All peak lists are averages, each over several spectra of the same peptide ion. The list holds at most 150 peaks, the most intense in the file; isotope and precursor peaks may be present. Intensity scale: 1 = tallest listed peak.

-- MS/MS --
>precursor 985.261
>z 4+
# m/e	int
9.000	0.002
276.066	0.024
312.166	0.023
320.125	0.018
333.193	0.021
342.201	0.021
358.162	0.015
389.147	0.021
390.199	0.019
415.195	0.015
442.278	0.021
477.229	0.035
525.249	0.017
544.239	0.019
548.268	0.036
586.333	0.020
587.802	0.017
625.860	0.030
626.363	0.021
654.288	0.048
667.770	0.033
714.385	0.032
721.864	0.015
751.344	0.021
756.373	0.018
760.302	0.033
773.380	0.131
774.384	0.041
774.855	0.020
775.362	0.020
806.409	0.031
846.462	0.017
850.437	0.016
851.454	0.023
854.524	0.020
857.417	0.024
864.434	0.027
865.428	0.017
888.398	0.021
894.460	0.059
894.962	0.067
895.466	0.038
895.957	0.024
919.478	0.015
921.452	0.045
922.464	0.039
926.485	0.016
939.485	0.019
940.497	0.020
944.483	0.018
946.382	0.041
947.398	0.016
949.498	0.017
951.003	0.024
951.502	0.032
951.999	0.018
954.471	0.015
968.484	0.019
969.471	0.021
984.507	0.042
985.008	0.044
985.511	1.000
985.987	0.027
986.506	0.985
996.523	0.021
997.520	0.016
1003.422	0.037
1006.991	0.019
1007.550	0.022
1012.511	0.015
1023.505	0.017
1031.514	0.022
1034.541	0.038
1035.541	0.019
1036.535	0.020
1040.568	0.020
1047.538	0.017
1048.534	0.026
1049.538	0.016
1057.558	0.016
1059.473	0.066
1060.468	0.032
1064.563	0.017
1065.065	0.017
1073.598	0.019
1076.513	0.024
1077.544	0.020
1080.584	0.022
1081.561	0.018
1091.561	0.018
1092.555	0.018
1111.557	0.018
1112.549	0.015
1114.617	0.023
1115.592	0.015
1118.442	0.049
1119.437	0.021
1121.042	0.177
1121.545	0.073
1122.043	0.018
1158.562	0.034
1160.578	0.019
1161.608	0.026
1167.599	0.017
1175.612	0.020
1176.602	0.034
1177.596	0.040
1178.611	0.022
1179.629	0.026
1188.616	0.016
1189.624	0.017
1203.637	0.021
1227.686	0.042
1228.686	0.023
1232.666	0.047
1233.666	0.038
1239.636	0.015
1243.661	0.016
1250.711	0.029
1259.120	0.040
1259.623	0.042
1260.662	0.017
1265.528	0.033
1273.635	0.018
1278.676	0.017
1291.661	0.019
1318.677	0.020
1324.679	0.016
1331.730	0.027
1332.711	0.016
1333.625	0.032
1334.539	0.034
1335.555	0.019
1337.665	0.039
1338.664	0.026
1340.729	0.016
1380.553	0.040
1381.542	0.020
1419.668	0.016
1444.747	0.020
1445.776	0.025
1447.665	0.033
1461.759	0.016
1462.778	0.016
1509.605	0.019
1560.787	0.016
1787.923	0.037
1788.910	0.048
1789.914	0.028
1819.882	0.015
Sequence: NTAHAQQLGIGTVYQEVNLLPNMSVADNLFIGREPK - 0.90
Elemental formula: C173H277N49O54S
Matched intensity: 15%
Cleavages seen: 13 of 35
Protein's organism: Escherichia coli
Order taken from the database: N1-Q7, T12-V13, Y14-V17, P21-M23, S24-D27, N28-I31, G32-K36
Explained peaks: y16++ 13C at 894.962; y16++ at 894.460; y16 13C at 1788.910; b9 at 921.452; b9 13C at 922.464; y16++ 13C2 at 895.466; b10 at 1034.541; y16 at 1787.923; b5-H2O at 477.229; y13-H2O++ at 714.385; y17++ 13C at 951.502; y16 13C2 at 1789.914; b8 at 864.434; y13 at 1445.776; y16++ 13C3 at 895.957; y17++ at 951.003; y18++ at 1007.550; b7 at 751.344; y5 at 586.333; b10 13C2 at 1036.535; b10 13C at 1035.541; b13 at 1291.661; y9 at 1073.598; b11 at 1091.561; b11 13C at 1092.555; y17++ 13C2 at 951.999; y19++ at 1064.563; b12-H2O++ at 587.802; y19++ 13C at 1065.065; b8 13C at 865.428; y12-H2O at 1340.729; b21-H2O++ at 1115.592; b18-NH3++ at 954.471

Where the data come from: The specimen is from Escherichia coli. Fragmentation type: HCD.